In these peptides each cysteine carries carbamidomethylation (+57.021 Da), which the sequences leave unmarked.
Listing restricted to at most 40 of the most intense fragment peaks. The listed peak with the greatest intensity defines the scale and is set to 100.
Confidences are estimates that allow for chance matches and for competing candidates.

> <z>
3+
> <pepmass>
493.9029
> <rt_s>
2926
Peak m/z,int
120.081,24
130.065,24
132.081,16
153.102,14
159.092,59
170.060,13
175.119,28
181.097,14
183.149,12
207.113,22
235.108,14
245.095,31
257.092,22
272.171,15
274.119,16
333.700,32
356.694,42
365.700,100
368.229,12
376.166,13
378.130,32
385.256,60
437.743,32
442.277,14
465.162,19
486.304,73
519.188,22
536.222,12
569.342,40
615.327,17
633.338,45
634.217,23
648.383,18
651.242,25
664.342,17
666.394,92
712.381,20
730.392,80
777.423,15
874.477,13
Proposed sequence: WSFDDVPM[+15.9949]TPLR 0.99
Molecular formula: C67H98N16O20S; Mass error: +0.3 ppm; Matched intensity: 74%; Backbone bonds with an ion: 7 of 11; From protein: BRCA2 and CDKN1A-interacting protein (BCCIP, Q9P287); Residues: 280-291; Protein's organism: Homo sapiens; Residues the ladder does not order: W1-S2, F3-D5, P10-L11
Fragment assignments:
| m/z | ion |
|---|---|
| 120.081 | immonium F |
| 159.092 | immonium W |
| 175.119 | y1+ |
| 207.113 | int(SF-CO) |
| 235.108 | int(SF) |
| 245.095 | int(PM[+15.9949]) |
| 274.119 | b2+ |
| 333.700 | y6-CH4SO++ |
| 356.694 | y6-H2O++ |
| 365.700 | y6++ |
| 368.229 | y3-NH3+ |
| 378.130 | int(FDD) |
| 385.256 | y3+ |
| 465.162 | int(SFDD) |
| 486.304 | y4+ |
| 569.342 | y5-CH4SO+ |
| 615.327 | y5-H2O+ |
| 633.338 | y5+ |
| 651.242 | b5+ |
| 666.394 | y6-CH4SO+ |
| 712.381 | y6-H2O+ |
| 730.392 | y6+ |

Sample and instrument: Species: Homo sapiens. Proteolysis: trypsin. The method of fragmentation was HCD.